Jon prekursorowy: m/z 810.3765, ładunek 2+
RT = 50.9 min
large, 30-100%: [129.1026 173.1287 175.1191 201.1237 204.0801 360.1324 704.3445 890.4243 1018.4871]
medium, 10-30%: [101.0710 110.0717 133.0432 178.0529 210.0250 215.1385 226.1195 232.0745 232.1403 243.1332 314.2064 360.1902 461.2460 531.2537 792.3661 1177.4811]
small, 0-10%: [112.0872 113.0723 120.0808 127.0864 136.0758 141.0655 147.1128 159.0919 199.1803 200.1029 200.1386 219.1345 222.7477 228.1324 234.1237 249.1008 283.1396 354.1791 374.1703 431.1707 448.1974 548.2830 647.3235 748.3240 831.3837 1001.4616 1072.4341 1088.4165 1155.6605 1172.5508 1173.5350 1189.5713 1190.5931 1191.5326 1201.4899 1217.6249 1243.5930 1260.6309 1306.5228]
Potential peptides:
1. C(cam)AQAK(carb)QWGWTQGR | 99%
Modified residues: carbamidomethylation on C1 and carbamylation on K5 | Molecular formula: C69H102N24O20S | Monoisotopic mass: 1618.7423 Da | Protein: Large ribosomal subunit protein uL22 (RPL17, P18621) | Position in protein: 70-82 | Stretches of unproven order: C1-A2, T10-Q11
Interpreted peaks: 175.1191 is y1, 232.1403 is y2, 461.2460 is y4, 647.3235 is y5, 704.3445 is y6, 890.4243 is y7, 1018.4871 is y8, 1189.5713 is y9, 1260.6309 is y10, 232.0745 is b2, 360.1324 is b3, 431.1707 is b4, 1001.4616 is y8-NH3, 1172.5508 is y9-NH3, 1243.5930 is y10-NH3, 133.0432 is a1, 204.0801 is a2, 101.0710 is imm(Q), 112.0872 is imm(R-NH3), 159.0919 is imm(W)

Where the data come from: Sample: Homo sapiens. Experimental condition: material: colon tissue; method: LC-MS/MS, Q Exactive HF. Protease: trypsin. Fragmented using HCD.